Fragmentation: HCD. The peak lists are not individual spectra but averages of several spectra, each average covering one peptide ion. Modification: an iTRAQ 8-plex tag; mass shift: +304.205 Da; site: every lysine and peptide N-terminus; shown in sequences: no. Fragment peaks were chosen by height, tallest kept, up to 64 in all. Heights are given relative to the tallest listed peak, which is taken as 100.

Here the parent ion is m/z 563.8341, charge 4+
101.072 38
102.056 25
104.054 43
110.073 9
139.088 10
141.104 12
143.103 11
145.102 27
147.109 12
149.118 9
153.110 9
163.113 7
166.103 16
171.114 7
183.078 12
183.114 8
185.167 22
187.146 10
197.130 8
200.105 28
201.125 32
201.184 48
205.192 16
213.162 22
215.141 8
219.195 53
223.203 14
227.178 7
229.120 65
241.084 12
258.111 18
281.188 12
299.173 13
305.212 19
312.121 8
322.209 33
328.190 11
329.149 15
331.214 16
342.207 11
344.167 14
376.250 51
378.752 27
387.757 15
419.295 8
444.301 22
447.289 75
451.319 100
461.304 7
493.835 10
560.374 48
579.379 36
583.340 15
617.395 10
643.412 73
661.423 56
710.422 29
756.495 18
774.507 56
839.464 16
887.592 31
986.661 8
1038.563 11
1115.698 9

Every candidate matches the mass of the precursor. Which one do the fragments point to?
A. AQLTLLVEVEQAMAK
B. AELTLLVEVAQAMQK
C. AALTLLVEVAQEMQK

Option: C; peptide: AALTLLVEVAQEMQK.

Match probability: 0.99
Peak labels:
mz,ion
101.07,immonium Q
102.06,immonium E
104.05,immonium M
171.11,internal VA
185.17,internal LV-CO
187.15,internal LT-CO
197.13,internal LT-H2O
200.11,internal AQ
201.13,internal VE-CO
213.16,internal LV
215.14,internal LT
227.18,internal LL
229.12,internal VE
258.11,internal QE
299.17,internal VAQ
305.21,intact tag
328.19,internal VEV
329.15,internal AQE
342.21,internal LVE
376.25,b1
419.30,a2
447.29,b2
451.32,y1
560.37,b3
579.38,y2
643.41,b4-H2O
661.42,b4
710.42,y3
756.50,b5-H2O
774.51,b5
839.46,y4
887.59,b6
986.66,b7
1038.56,y6
1115.70,b8